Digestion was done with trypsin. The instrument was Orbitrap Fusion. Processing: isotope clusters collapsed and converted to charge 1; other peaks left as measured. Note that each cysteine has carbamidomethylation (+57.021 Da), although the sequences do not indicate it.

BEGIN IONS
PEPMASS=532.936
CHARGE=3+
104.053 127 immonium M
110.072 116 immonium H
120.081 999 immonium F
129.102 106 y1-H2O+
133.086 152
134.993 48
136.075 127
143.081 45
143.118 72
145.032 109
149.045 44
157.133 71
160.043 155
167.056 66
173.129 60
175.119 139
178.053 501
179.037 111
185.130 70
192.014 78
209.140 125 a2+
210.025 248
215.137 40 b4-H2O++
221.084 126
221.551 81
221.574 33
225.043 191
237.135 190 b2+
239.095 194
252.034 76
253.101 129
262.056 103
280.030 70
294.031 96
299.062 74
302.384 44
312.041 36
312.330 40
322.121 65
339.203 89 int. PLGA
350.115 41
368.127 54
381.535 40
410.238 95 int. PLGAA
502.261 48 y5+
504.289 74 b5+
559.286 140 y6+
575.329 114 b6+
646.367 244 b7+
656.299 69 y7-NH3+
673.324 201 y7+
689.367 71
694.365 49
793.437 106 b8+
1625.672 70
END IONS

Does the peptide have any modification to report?
None to report.

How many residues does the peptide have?
Residue count: 16.

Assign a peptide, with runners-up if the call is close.
HVPLGAAFMNGPNSGK (confident, 99%)

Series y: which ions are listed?
y5, y6 and y7.

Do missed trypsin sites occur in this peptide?
No.

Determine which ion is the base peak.
Identity of m/z 120.081: immonium F - the immonium ion of phenylalanine.

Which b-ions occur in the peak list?
b2, b5, b6, b7 and b8.